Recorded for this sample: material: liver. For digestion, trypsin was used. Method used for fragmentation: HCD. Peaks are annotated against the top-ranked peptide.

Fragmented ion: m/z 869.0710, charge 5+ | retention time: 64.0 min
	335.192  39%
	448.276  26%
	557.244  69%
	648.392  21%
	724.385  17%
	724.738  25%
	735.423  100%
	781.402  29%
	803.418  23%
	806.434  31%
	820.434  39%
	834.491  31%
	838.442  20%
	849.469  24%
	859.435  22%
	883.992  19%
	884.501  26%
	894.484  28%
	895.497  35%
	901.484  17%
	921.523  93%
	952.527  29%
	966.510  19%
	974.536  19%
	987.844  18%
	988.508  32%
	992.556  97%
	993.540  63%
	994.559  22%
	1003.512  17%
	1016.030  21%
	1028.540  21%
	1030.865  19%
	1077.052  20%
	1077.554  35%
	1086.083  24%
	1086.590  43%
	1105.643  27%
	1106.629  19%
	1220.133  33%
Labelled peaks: y3 at 335.192, y4 at 448.276, y6 at 648.392, y7 at 735.423, y8 at 834.491, y9 at 921.523, y10 at 992.556, y11 at 1105.643, y17^2+ at 883.992, y18^2+ at 952.527, y26^3+ at 901.484, b6 at 781.402, b7 at 894.484, b14^2+ at 820.434, b27^3+ at 987.844, b19-H2O^2+ at 1077.052, precursor^4+ at 1086.083, y17^2+ iso1 at 884.501, b19-H2O^2+ iso1 at 1077.554
Call: LLSH[Carbamidomethyl]C[Carbamidomethyl]LLVTLASHHPADFTPAVHASLDKFLASVSTVLTSK (10%); or [Carbamidomethyl]-LLSHC[Carbamidomethyl]LLVTLASHHPADFTPAVHASLDKFLASVSTVLTSK (10%); or [Carbamidomethyl]-LLSHC[Carbamidomethyl]LLVTLASHHPADFTPAVHASLDKFIASVSTVLTSK (10%); or other (70%)
Neutral mass: 4340.319 Da